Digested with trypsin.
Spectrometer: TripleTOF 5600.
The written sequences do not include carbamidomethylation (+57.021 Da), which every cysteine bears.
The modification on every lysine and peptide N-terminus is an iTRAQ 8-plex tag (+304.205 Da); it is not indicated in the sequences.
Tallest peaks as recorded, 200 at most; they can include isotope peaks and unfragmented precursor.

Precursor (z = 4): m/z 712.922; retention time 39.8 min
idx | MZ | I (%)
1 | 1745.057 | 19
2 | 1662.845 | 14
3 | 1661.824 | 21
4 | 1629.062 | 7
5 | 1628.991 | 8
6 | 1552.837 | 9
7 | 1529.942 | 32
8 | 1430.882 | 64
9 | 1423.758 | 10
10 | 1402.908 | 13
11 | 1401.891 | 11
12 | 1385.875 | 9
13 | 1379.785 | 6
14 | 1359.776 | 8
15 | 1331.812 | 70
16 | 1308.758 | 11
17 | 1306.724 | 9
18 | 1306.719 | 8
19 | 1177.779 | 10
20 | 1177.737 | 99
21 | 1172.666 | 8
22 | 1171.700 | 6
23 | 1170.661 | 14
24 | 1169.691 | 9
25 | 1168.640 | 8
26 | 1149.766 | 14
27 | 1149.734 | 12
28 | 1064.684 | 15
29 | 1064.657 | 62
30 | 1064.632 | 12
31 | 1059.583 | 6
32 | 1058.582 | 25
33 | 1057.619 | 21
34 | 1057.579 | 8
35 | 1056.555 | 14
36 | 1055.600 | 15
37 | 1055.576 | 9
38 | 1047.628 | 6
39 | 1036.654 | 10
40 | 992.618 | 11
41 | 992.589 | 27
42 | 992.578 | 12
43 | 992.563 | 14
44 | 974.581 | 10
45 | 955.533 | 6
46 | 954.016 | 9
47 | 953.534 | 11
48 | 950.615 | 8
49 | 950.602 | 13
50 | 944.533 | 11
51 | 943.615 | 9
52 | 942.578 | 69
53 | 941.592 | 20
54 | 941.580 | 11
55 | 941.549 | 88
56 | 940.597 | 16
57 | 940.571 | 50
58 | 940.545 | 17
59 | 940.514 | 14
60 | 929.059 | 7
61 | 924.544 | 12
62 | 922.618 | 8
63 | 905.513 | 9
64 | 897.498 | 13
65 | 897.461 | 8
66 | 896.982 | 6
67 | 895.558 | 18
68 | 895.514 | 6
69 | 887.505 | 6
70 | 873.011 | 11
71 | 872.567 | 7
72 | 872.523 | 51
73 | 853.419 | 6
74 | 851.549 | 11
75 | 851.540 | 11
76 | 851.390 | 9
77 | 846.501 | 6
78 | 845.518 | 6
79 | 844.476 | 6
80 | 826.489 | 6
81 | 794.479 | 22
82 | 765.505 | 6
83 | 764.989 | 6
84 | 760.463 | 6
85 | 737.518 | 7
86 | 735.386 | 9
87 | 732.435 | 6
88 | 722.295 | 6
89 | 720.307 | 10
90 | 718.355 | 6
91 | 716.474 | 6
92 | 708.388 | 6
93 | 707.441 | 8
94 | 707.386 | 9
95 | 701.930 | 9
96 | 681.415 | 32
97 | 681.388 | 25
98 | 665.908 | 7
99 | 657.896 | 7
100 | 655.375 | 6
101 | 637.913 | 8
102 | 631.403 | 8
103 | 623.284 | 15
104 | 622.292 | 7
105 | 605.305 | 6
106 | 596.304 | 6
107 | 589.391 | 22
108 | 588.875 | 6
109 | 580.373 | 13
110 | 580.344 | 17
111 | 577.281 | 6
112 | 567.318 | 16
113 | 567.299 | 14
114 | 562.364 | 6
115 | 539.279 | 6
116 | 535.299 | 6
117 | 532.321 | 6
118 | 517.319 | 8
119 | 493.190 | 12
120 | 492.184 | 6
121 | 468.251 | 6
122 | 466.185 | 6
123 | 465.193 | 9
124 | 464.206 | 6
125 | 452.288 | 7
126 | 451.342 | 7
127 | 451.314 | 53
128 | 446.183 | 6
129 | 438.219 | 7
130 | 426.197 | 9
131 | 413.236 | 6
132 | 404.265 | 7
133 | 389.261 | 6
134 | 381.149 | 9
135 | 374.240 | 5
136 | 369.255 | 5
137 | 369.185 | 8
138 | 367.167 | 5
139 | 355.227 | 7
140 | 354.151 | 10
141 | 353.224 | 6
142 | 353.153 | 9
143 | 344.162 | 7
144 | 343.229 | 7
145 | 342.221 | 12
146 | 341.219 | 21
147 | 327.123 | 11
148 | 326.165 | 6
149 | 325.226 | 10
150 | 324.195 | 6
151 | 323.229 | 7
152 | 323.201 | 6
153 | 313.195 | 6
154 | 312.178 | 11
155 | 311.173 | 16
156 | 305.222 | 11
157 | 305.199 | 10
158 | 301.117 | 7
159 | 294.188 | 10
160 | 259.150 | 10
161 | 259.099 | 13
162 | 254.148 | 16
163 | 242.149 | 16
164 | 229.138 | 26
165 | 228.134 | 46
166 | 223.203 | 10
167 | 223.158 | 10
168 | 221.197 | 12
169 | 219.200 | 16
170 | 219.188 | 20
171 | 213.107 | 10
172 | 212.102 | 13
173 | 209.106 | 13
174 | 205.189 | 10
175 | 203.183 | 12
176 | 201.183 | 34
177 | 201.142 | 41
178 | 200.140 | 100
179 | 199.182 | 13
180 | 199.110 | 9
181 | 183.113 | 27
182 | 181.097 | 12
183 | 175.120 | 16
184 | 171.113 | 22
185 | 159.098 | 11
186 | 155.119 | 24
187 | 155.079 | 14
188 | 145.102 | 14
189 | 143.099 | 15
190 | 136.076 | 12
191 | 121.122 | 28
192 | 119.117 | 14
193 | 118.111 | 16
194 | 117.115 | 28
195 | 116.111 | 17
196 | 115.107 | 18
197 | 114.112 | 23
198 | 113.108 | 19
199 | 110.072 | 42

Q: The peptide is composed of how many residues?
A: It contains 18 residues.

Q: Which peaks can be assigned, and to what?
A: 113.108: reporter ion, 114.112: reporter ion, 115.107: reporter ion, 116.111: reporter ion, 117.115: reporter ion, 118.111: reporter ion, 119.117: reporter ion, 121.122: reporter ion, 254.148: int(PGV), 355.227: int(GVVV), 369.255: b1 2+, 413.236: int(VVVD), 451.314: y1, 580.373: b5-H2O 2+, 657.896: b7-NH3 2+, 794.479: y4, 851.549: b2, 872.523: b11 2+, 922.618: a3, 929.059: b12 2+, 950.615: b3, 974.581: y6-H2O, 992.589: y6, 1047.628: b4-NH3, 1064.657: b4, 1177.737: b5, 1331.812: b7, 1430.882: b8, 1529.942: b9

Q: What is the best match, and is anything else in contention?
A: KNVNLPGVVVDLPTLTEK
Probability correct: 0.99

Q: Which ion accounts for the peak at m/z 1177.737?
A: The annotation at m/z 1177.737 is b5, which stands for the first 5 residues (KNVNL), charge 1+.

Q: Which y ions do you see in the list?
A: y1, y4 and y6.

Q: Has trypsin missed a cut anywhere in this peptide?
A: Uncut after K1; total 1.